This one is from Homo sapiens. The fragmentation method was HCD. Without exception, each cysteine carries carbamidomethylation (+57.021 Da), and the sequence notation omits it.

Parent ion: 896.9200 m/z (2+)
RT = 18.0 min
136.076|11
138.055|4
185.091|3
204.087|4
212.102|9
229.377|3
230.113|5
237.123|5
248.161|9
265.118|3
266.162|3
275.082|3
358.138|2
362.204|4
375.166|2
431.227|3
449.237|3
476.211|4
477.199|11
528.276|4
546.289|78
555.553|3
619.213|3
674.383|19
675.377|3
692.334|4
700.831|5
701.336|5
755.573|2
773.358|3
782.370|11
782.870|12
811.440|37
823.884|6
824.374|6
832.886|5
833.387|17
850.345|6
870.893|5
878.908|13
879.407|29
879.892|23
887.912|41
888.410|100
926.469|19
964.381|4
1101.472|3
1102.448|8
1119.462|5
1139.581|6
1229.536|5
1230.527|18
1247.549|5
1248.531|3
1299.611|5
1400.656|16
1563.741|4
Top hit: QTYTCNVDHKPSNTK
Assignment confidence: very strong, 99%
Mods: only the fixed ones; Calculated monoisotopic mass: 1791.8210 Da; Bond coverage: 12 of 14; Source protein: Immunoglobulin heavy constant gamma 2 (IGHG2, P01859); Species: Homo sapiens; Observed mass: 1791.825 Da; Residues the ladder does not order: N6-V7, T14-K15
What each peak is:
136.08  imm(Y)
185.09  int. PS
212.10  b2-H2O+
230.11  b2+
237.12  int. TY-CO
248.16  y2+
265.12  int. TY
266.16  int. HK
275.08  int. CN
362.20  y3+
375.17  b3-H2O+
431.23  y4-H2O+
449.24  y4+
476.21  b4-H2O+
477.20  b4-NH3+
528.28  y5-H2O+
546.29  y5+
674.38  y6+
700.83  y12++
701.34  y12++ isotope
773.36  y13-H2O++
782.37  y13++
782.87  y13++ isotope
811.44  y7+
823.88  y14-H2O++
824.37  y14-NH3++
832.89  y14++
850.35  b7-NH3+
887.91  parent-H2O++
888.41  parent-NH3++
926.47  y8+
964.38  b8-H2O+
1119.46  b9+
1139.58  y10+
1229.54  b10-H2O+
1230.53  b10-NH3+
1247.55  b10+
1299.61  y11+
1400.66  y12+
1563.74  y13+